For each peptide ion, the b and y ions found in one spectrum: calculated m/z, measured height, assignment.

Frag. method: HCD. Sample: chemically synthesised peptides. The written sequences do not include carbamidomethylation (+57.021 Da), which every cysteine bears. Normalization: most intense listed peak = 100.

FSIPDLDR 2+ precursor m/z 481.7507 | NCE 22
(175.119; 1) (y1)
(235.108; 15) (b2)
(290.146; 1) (y2)
(308.158; 14) (y5++)
(348.192; 3) (b3)
(364.701; 16) (y6++)
(403.230; 2) (y3)
(408.217; 1) (y7++)
(445.245; 1) (b4)
(518.257; 2) (y4)
(560.271; 1) (b5)
(615.310; 100) (y5)
(728.394; 8) (y6)
(788.383; 1) (b7)
(815.426; 4) (y7)

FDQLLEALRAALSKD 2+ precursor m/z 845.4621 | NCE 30
(262.140; 41) (y2)
(263.103; 20) (b2)
(349.172; 76) (y3)
(391.161; 100) (b3)
(462.256; 40) (y4)
(504.245; 52) (b4)
(617.329; 20) (b5)
(714.414; 53) (y13++)
(944.552; 43) (y9)
(1073.595; 81) (y10)
(1086.594; 28) (b9)
(1186.679; 79) (y11)
(1228.668; 37) (b11)
(1299.763; 25) (y12)
(1341.753; 58) (b12)

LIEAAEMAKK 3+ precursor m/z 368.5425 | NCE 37
(147.113; 91) (y1)
(227.175; 35) (b2)
(239.146; 4) (y4++)
(275.208; 100) (y2)
(303.668; 2) (y5++)
(339.186; 8) (y6++)
(346.245; 83) (y3)
(356.218; 10) (b3)
(374.705; 2) (y7++)
(427.255; 4) (b4)
(477.285; 87) (y4)
(606.328; 43) (y5)
(677.365; 42) (y6)
(748.402; 27) (y7)
(877.445; 9) (y8)

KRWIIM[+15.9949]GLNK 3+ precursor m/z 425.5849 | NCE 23
(147.113; 22) (y1)
(261.156; 14) (y2)
(285.203; 2) (b2)
(289.652; 11) (y5++)
(292.687; 14) (b4++)
(346.194; 16) (y6++)
(349.229; 30) (b5++)
(374.240; 5) (y3)
(422.747; 15) (b6++)
(431.261; 72) (y4)
(451.257; 10) (b7++)
(471.283; 4) (b3)
(507.799; 23) (b8++)
(564.821; 36) (b9++)
(573.826; 44) (y9++)
(578.297; 100) (y5)
(584.367; 25) (b4)
(691.381; 27) (y6)
(697.451; 13) (b5)
(844.486; 3) (b6)
(901.508; 2) (b7)
(1014.592; 2) (b8)

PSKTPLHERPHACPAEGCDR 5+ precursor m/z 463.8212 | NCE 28
(157.097; 1) (b3++)
(175.119; 6) (y1)
(185.092; 2) (b2)
(225.592; 4) (y3++)
(254.103; 3) (y4++)
(290.146; 9) (y2)
(381.219; 2) (b7++)
(427.567; 3) (b11+++)
(450.177; 8) (y3)
(451.246; 7) (b12+++)
(504.589; 100) (b13+++)
(507.198; 38) (y4)
(536.940; 4) (b14+++)
(560.619; 10) (b15+++)
(636.241; 31) (y5)
(640.847; 3) (b11++)
(676.365; 2) (b12++)
(756.380; 6) (b13++)

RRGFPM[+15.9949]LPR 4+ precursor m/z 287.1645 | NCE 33
(136.589; 1) (y2++)
(157.108; 2) (b2++)
(175.119; 28) (y1)
(185.619; 17) (b3++)
(193.132; 1) (y3++)
(259.153; 100) (b4++)
(272.172; 39) (y2)
(307.680; 12) (b5++)
(370.231; 1) (b3)
(381.197; 2) (b6++)
(385.256; 4) (y3)
(517.299; 1) (b4)
(614.352; 2) (b5)

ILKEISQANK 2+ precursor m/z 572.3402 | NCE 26
(147.113; 11) (y1)
(227.175; 21) (b2)
(261.156; 5) (y2)
(355.270; 5) (b3)
(459.256; 100) (y8++)
(484.313; 15) (b4)
(515.798; 29) (y9++)
(547.283; 19) (y5)
(597.397; 10) (b5)
(660.367; 24) (y6)
(789.410; 51) (y7)
(917.505; 50) (y8)
(1030.589; 5) (y9)

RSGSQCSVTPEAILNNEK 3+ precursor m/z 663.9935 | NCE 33
(147.113; 29) (y1)
(258.630; 6) (b5++)
(338.645; 7) (b6++)
(382.161; 8) (b7++)
(388.194; 10) (b4)
(390.198; 12) (y3)
(482.219; 59) (b9++)
(504.241; 36) (y4)
(514.275; 72) (y9++)
(516.253; 30) (b5)
(564.798; 11) (y10++)
(617.325; 61) (y5)
(676.283; 18) (b6)
(730.409; 29) (y6)
(763.315; 58) (b7)
(801.446; 53) (y7)
(862.384; 45) (b8)
(930.489; 27) (y8)
(963.431; 56) (b9)
(1027.542; 100) (y9)
(1128.589; 23) (y10)